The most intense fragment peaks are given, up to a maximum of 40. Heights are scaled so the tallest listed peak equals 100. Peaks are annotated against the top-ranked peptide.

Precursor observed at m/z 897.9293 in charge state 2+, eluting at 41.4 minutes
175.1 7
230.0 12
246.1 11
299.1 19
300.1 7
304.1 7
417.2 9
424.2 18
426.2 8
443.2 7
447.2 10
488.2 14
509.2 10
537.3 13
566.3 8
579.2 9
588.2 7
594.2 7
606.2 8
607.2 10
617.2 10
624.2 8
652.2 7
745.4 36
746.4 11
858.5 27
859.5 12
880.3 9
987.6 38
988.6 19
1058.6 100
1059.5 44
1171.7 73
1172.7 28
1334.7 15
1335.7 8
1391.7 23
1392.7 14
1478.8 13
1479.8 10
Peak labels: 175.1 = y1 +R, 304.1 = y2 +E, 417.2 = y3 +L, 488.2 = y4 +A, 617.2 = y5 +E, 745.4 = y6 +Q, 858.5 = y7 +I, 987.6 = y8 +E, 1058.6 = y9 +A, 1171.7 = y10 +I, 1334.7 = y11 +Y, 1391.7 = y12 +G, 1478.8 = y13 +S, 230.0 = b2 +DN, 624.2 = b6, 299.1 = b3-H2O, 443.2 = b5-H2O, 606.2 = b6-H2O, 607.2 = b6-NH3, 746.4 = y6 M+1, 859.5 = y7 M+1, 988.6 = y8 M+1, 1059.5 = y9 M+1, 1172.7 = y10 M+1, 1335.7 = y11 M+1, 1392.7 = y12 M+1, 1479.8 = y13 M+1
First choice: DNSSGYIAEIQEALER
Match confidence: 99%
Modifications: none
Calculated mass: 1793.8432 Da
Backbone bonds with an ion: 14 of 15
Neutral mass: 1793.844 Da

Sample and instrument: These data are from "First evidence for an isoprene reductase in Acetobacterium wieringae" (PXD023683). The enzyme used for digestion was trypsin. The instrument was Orbitrap Fusion Lumos, and the fragmentation method was HCD. MS2 resolution: low (0.5 m/z tolerance).